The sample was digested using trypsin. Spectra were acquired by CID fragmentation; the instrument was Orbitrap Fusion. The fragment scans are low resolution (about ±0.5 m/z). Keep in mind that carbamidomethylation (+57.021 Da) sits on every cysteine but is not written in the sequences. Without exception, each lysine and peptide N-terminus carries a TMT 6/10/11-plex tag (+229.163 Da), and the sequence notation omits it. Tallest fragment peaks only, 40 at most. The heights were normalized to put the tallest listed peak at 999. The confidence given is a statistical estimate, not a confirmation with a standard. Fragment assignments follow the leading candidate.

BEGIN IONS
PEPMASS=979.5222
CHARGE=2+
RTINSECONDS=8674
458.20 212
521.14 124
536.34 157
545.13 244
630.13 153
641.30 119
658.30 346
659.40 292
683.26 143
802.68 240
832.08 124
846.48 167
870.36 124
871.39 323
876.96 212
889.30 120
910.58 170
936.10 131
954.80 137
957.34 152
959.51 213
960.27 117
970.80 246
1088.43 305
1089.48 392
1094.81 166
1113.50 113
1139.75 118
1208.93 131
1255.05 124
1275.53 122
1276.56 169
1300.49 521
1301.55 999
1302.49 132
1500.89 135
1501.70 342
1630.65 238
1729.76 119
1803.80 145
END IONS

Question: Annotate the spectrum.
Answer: 536.34 y2+ +CK, 683.26 y3+ +F, 846.48 y4+ +Y, 959.51 y5+ +L, 1088.43 y6+ +E, 1300.49 y8+ +PD, 1500.89 y10+ +SL, 458.20 b2+ +VE, 545.13 b3+ +S, 658.30 b4+ +L, 870.36 b6+ +PD, 1275.53 b9+ +ELY

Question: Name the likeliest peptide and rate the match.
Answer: VESLPDELYFCK
Assignment confidence: 0.99

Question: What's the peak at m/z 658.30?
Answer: The signal at m/z 658.30 corresponds to b4+, namely the first 4 residues (VESL), charge 1+.

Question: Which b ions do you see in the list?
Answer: b2, b3, b4, b6 and b9.